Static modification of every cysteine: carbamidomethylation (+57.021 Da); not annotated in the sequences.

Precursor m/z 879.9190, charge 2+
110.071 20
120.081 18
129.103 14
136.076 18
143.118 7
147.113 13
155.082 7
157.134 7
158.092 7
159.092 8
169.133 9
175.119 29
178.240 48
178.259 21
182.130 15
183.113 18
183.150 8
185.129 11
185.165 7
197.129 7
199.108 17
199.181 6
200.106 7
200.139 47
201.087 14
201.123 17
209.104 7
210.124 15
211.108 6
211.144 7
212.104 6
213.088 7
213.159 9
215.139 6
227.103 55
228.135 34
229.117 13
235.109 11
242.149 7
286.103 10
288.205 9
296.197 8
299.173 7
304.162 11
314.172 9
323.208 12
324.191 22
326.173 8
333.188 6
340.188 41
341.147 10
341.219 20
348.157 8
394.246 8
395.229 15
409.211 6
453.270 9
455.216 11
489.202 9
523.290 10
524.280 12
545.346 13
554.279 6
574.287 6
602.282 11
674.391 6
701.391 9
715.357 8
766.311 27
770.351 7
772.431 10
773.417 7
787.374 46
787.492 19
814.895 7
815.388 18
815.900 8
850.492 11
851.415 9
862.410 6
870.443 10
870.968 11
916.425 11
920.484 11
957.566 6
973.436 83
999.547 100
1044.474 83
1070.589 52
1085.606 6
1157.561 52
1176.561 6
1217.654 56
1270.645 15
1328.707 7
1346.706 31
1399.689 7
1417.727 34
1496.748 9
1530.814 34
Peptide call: DFPELLAGEPAWEER
Estimated probability: 0.99
Other contenders: nothing close
Mods: none
Neutral mass: 1757.823 Da
Order taken from the database: D1-F2, P10-E13
What each peak is:
175.119	y_1
304.162	y_2
787.374	y_6
916.425	y_7
973.436	y_8
1044.474	y_9
1157.561	y_10
1270.645	y_11
1399.689	y_12
1496.748	y_13
489.202	b_4
602.282	b_5
715.357	b_6
158.092	y_1-NH3
770.351	y_6-NH3
235.109	a_2
574.287	a_5
242.149	int. LAG
340.188	int. PEL
453.270	int. PELL
120.081	imm. F
159.092	imm. W

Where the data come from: The sample analysed here came from Moorella thermoacetica ATCC 39073. Conditions of this sample: strain: ATCC 39073. Proteolytic enzyme: trypsin. Acquired on Orbitrap Fusion Lumos with HCD.